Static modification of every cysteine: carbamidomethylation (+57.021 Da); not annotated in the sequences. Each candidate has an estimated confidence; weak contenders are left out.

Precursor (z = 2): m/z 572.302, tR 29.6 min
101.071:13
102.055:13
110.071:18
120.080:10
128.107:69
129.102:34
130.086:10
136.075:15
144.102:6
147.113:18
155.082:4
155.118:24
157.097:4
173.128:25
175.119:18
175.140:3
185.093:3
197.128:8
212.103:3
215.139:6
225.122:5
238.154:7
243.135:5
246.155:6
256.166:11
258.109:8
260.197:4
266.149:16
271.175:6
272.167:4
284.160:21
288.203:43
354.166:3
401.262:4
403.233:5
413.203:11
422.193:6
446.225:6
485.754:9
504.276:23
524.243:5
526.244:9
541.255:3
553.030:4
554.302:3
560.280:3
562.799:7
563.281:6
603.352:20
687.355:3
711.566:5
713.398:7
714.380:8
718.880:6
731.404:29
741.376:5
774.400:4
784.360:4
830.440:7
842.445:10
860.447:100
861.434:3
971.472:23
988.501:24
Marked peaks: 175.119 -> y1; 288.203 -> y2; 403.233 -> y3; 504.276 -> y4; 731.404 -> y6; 860.447 -> y7; 988.501 -> y8; 284.160 -> b2; 413.203 -> b3; 741.376 -> b6; 271.175 -> y2-17; 713.398 -> y6-18; 714.380 -> y6-17; 971.472 -> y8-17; 485.754 -> y8-18^2; 266.149 -> b2-18; 128.107 -> a1; 256.166 -> a2; 258.109 -> internal QE; 101.071 -> immonium Q; 102.055 -> immonium E
Ranked matches:
1) [Acetyl]-LQEQVTDLR - 99%
Modified residues: acetylation on the N-terminus; Formula: C48H82N14O18; Monoisotopic mass: 1142.5932 Da; Explained intensity: 57%; Bond coverage: 7 of 8; Protein match: Nucleoprotein TPR (TPR, P12270); Neutral mass: 1142.589 Da; Order not fixed by the main ion series: Q4-V5

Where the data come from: Sample source (organism): Homo sapiens. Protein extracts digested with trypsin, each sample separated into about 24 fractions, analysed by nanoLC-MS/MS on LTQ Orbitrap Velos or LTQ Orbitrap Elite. The proteins underwent trypsin digestion. Note that fragmentation was by HCD.